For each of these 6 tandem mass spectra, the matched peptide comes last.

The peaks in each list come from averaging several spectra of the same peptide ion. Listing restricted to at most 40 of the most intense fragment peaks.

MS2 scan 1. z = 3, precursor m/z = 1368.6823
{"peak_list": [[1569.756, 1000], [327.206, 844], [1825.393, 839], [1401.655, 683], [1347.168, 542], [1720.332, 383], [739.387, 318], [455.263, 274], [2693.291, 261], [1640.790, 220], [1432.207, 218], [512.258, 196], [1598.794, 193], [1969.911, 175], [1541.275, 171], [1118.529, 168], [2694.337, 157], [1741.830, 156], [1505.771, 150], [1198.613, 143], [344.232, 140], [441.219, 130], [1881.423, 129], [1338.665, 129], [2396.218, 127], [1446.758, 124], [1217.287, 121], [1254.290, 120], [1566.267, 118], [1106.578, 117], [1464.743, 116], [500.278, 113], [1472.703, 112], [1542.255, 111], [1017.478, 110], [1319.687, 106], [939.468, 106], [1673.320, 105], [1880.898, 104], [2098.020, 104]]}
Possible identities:
- NVLQPIGWDAFGLPAEGAAVKNNTAPAPWTYDNIAYMK (confident)
What each peak is:
| m/z | ion |
|---|---|
| 327.206 | b3 |
| 441.219 | y3 |
| 455.263 | b4 |
| 512.258 | y4 |
| 739.387 | y6 |
| 1017.478 | y8 |
| 1118.529 | y9 |
| 1198.613 | y22^2 |
| 1338.665 | y25-NH3^2 |
| 1347.168 | y25^2 |
| 1401.655 | y11 |
| 1432.207 | y27^2 |
| 1472.703 | y12 |
| 1505.771 | y28^2 |
| 1541.275 | y29^2 |
| 1569.756 | y13 |
| 1598.794 | y30^2 |
| 1640.790 | y14 |
| 1720.332 | y32^2 |
| 1741.830 | y15 |
| 1825.393 | y34^2 |
| 1880.898 | y35-NH3^2 |
| 1881.423 | y35-NH3^2 iso1 |
| 1969.911 | y17 |
| 2098.020 | y18 |
| 2396.218 | y22 |
| 2693.291 | y25 |
| 2694.337 | y25 iso1 |

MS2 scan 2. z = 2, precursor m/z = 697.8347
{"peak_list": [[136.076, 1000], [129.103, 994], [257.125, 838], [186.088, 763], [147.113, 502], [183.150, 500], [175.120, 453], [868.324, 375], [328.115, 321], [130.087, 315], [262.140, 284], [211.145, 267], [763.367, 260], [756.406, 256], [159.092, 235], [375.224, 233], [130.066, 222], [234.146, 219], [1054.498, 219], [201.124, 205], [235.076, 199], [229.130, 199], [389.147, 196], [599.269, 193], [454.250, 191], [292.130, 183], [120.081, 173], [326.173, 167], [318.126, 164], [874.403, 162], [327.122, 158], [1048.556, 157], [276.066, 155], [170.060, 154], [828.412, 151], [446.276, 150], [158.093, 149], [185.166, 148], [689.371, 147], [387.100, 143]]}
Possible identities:
- M(ox)STEQLNEWIK (fairly confident)
What each peak is:
| m/z | ion |
|---|---|
| 129.103 | y1-H2O |
| 130.087 | y1-NH3 |
| 147.113 | y1 |
| 159.092 | imm(W) |
| 235.076 | b2 |
| 446.276 | y3 |
| 689.371 | y5 |

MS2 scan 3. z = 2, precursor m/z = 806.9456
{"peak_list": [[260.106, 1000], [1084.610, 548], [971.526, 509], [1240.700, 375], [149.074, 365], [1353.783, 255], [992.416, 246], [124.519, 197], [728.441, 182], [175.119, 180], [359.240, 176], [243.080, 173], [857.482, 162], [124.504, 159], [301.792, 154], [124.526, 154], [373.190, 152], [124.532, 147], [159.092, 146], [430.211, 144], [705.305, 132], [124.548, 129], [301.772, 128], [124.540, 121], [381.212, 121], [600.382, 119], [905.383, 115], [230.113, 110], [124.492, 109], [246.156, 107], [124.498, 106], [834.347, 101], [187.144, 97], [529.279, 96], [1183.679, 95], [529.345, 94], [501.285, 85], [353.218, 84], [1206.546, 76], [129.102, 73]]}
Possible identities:
- MQLGVINEQAAVLAR (confident)
What each peak is:
| m/z | ion |
|---|---|
| 175.119 | y1 |
| 243.080 | b2-NH3 |
| 246.156 | y2 |
| 260.106 | b2 |
| 359.240 | y3 |
| 373.190 | b3 |
| 430.211 | b4 |
| 501.285 | a5 |
| 529.279 | b5 |
| 529.345 | y5 |
| 600.382 | y6 |
| 728.441 | y7 |
| 857.482 | y8 |
| 971.526 | y9 |
| 1084.610 | y10 |
| 1183.679 | y11 |
| 1240.700 | y12 |
| 1353.783 | y13 |

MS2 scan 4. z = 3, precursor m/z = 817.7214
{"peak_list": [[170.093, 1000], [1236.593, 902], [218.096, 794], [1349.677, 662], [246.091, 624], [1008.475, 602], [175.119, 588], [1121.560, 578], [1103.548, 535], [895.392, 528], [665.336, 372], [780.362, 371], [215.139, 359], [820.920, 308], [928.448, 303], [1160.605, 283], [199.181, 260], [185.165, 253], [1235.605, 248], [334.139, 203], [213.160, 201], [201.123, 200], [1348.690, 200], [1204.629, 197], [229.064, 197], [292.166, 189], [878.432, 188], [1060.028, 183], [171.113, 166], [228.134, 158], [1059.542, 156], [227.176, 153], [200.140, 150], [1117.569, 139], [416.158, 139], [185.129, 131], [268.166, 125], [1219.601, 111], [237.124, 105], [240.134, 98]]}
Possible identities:
- NMSTYVDYKIN(deam)LLDDNQFTR (confident)
What each peak is:
| m/z | ion |
|---|---|
| 175.119 | y1 |
| 199.181 | int(LL-CO) |
| 218.096 | a2 |
| 227.176 | int(LL) |
| 229.064 | b2-NH3 |
| 246.091 | b2 |
| 292.166 | int(YK) |
| 416.158 | b4-H2O |
| 665.336 | y5 |
| 780.362 | y6 |
| 820.920 | y13^2 |
| 878.432 | y14^2 |
| 895.392 | y7 |
| 1008.475 | y8 |
| 1060.028 | y17^2 |
| 1103.548 | y18^2 |
| 1121.560 | y9 |
| 1236.593 | y10 |
| 1349.677 | y11 |

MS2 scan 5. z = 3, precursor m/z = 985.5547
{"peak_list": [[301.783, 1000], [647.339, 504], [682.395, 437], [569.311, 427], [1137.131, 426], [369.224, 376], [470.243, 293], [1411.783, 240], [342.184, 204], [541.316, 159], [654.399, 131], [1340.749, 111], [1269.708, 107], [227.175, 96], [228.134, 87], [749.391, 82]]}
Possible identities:
- MPIQVLPPQLANQIAAGEVVERPASVVK (fairly confident)
What each peak is:
| m/z | ion |
|---|---|
| 228.134 | int(QV) |
| 342.184 | b3 |
| 470.243 | b4 |
| 541.316 | a5 |
| 569.311 | b5 |
| 654.399 | a6 |
| 682.395 | b6 |
| 1137.131 | y22^2 |
| 1269.708 | y12 |
| 1340.749 | y13 |
| 1411.783 | y14 |

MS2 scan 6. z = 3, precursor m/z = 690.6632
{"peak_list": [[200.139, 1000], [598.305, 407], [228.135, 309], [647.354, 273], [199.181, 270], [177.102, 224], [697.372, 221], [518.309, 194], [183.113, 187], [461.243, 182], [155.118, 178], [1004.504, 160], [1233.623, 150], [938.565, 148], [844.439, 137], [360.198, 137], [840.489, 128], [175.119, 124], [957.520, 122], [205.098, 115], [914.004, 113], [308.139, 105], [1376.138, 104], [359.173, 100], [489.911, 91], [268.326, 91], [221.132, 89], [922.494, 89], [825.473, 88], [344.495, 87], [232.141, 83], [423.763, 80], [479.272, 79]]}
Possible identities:
- N(deam)IMGTGFDFELFVHTGAGR (confident)
What each peak is:
| m/z | ion |
|---|---|
| 175.119 | y1 |
| 232.141 | y2 |
| 360.198 | y4 |
| 461.243 | y5 |
| 479.272 | y9^2 |
| 598.305 | y6 |
| 697.372 | y7 |
| 844.439 | y8 |
| 957.520 | y9 |
| 1233.623 | y11 |

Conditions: Sample species: Escherichia coli. For these spectra the fragmentation method was HCD.